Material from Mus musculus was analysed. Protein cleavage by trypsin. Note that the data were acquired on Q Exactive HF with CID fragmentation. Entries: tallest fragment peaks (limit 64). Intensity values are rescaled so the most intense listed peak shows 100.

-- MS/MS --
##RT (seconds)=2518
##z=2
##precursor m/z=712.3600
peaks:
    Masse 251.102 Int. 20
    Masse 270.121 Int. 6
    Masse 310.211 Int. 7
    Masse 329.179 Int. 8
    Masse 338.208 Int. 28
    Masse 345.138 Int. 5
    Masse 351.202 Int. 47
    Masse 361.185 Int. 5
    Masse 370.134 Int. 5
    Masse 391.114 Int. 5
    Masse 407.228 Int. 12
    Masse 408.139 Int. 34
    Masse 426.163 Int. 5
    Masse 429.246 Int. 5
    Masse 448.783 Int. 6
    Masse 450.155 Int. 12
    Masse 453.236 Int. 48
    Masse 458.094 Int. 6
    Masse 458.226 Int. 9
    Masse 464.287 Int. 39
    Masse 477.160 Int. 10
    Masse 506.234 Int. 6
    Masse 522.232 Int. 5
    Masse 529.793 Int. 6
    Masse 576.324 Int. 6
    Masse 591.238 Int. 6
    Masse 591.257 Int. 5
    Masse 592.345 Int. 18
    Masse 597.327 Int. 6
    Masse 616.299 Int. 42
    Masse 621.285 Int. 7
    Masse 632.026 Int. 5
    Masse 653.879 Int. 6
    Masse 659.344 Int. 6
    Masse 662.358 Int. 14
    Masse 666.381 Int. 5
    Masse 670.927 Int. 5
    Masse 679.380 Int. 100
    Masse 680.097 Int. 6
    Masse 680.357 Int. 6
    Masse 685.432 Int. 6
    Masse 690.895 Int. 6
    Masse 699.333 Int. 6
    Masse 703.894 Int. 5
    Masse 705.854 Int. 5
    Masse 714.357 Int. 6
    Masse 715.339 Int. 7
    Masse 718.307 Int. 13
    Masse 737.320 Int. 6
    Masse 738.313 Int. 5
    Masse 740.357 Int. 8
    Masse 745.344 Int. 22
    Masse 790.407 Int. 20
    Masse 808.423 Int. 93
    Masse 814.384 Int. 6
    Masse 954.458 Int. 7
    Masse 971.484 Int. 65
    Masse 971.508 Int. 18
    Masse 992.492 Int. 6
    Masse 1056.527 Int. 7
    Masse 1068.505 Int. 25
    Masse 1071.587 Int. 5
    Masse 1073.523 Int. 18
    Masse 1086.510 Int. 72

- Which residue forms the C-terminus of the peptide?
  Lysine, symbol K.

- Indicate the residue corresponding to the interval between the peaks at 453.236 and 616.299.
  Difference 163.063, in line with tyrosine (Y) (residue mass 163.063).

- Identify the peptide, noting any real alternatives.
  [Gln->pyro-Glu]-QLIDYESQLFGK, probability 0.99

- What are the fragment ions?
    351.202 y3
  464.287 y4
  592.345 y5
  679.380 y6
  808.423 y7
  971.484 y8
  1086.510 y9
  338.208 b3
  453.236 b4
  616.299 b5
  745.344 b6
  1073.523 b9
  662.358 y6-NH3
  790.407 y7-H2O
  954.458 y8-NH3
  1068.505 y9-H2O
  310.211 a3
  345.138 int(ESQ)
  408.139 int(DYE)
  458.226 int(ESQL)

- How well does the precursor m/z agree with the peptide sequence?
  The computed m/z is 712.3588; the error is therefore +1.6 ppm.

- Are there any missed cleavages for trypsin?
  Zero.